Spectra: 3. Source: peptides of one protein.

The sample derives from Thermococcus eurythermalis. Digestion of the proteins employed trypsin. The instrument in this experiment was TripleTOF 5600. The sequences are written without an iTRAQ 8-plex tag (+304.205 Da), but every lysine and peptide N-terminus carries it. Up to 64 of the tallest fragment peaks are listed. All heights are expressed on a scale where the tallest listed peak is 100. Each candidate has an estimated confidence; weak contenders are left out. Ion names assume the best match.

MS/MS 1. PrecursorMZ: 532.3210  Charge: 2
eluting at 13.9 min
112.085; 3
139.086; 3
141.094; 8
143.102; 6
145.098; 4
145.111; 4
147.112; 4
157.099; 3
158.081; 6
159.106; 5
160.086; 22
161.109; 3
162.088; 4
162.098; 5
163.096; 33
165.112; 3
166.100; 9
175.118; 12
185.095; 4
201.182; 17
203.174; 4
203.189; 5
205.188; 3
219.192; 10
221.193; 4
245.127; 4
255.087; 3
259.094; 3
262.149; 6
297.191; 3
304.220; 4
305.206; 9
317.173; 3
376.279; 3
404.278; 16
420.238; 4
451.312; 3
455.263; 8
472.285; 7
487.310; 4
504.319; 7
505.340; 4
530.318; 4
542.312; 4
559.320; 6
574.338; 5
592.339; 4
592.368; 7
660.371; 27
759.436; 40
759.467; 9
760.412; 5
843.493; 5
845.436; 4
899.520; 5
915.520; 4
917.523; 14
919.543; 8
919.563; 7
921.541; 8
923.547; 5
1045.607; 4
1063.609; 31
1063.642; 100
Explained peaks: y1 = 175.118, y2 = 262.149, y4 = 472.285, y5 = 559.320, y6 = 660.371, b1 = 404.278, b3 = 592.368, y2-NH3 = 245.127, y4-NH3 = 455.263, b2-H2O = 487.310, b3-H2O = 574.338, a1 = 376.279, precursor = 1063.642, immonium R-NH3 = 112.085
Matches:
#1 VTSPLSR	99%

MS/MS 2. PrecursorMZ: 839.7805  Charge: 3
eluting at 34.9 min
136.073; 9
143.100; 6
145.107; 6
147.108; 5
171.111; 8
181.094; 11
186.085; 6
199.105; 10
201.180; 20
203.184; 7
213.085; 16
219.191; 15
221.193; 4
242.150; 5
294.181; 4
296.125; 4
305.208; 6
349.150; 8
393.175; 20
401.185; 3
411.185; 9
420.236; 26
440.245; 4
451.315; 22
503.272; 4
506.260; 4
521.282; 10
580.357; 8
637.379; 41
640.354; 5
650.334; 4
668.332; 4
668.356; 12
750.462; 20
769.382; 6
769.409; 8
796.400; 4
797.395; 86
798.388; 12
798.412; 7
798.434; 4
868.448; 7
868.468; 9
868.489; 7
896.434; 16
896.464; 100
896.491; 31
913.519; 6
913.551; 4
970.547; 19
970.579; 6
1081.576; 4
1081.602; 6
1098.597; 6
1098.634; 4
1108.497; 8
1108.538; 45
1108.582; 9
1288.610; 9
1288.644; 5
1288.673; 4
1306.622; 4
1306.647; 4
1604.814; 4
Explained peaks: y1 = 451.315, y2 = 580.357, y3 = 637.379, y4 = 750.462, y5 = 913.519, y6 = 970.547, y7 = 1098.597, b1 = 420.236, b2 = 521.282, b3 = 668.356, b4 = 797.395, b5 = 896.464, b7 = 1108.538, b9 = 1306.647, b12 = 1604.814, y5-NH3 = 896.491, y7-NH3 = 1081.576, b2-H2O = 503.272, b3-H2O = 650.334, b9-H2O = 1288.644, a3 = 640.354, a5 = 868.468, int. LG = 171.111, int. PT-H2O = 181.094, int. QG = 186.085, int. PT = 199.105, int. PD = 213.085, int. IQ = 242.150, int. QGY = 349.150, int. PDPT = 411.185, int. PTIQ = 440.245, immonium Y = 136.073
Matches:
#1 DTFEVPDPTIQGYLGEK	99%

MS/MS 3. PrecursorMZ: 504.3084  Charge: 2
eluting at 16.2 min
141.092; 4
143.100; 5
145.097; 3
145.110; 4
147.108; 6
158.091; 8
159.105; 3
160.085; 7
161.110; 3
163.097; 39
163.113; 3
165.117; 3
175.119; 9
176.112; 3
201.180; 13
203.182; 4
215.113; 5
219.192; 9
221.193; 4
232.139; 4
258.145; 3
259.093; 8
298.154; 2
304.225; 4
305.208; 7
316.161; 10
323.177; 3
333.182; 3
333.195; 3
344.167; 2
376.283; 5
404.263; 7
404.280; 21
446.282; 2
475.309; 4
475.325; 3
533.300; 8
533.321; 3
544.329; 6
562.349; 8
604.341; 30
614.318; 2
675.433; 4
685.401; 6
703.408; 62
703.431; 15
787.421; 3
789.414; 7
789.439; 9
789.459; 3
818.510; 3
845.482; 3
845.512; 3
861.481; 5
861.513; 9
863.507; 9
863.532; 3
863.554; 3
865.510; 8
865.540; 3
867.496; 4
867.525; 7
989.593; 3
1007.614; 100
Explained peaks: y1 = 175.119, y2 = 232.139, y5 = 533.300, y6 = 604.341, b1 = 404.280, b3 = 562.349, b4 = 675.433, y1-NH3 = 158.091, y2-NH3 = 215.113, y3-NH3 = 316.161, a1 = 376.283, precursor = 1007.614
Matches:
#1 VASLTGR	99%

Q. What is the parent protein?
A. DNA-directed RNA polymerase subunit beta (TEU_06565, A0A097QU87).

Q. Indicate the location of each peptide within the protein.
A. VTSPLSR (442-448), DTFEVPDPTIQGYLGEK (773-789), VASLTGR (936-942).

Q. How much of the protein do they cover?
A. 31 out of 1123 residues (3%).